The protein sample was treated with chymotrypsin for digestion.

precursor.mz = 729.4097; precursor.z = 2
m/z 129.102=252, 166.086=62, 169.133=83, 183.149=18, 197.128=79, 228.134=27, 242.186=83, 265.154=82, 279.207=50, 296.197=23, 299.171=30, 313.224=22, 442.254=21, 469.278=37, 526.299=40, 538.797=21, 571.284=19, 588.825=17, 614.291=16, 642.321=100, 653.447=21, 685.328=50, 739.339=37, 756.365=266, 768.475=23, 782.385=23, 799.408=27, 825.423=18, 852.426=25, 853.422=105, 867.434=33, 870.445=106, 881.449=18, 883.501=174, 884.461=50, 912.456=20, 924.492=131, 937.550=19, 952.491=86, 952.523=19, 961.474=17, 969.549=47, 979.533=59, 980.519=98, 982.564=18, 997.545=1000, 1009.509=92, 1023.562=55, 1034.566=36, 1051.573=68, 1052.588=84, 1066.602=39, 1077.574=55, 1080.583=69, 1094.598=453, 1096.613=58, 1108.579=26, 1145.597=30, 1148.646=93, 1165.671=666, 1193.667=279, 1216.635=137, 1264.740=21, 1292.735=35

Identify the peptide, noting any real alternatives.
LKAAIRDDNPVVF (prob. 98%)

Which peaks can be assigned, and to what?
166.086 y1, 169.133 int(PV-CO), 197.128 int(PV), 242.186 b2, 265.154 y2, 296.197 b3-NH3, 313.224 b3, 442.254 b8 2+, 538.797 b10-H2O 2+, 588.825 b11-NH3 2+, 653.447 b6, 768.475 b7, 883.501 b8, 961.474 y8, 969.549 a9, 979.533 b9-H2O, 980.519 b9-NH3, 997.545 b9, 1066.602 a10, 1077.574 b10-NH3, 1094.598 b10, 1145.597 y10, 1165.671 a11, 1193.667 b11, 1216.635 y11, 1264.740 a12, 1292.735 b12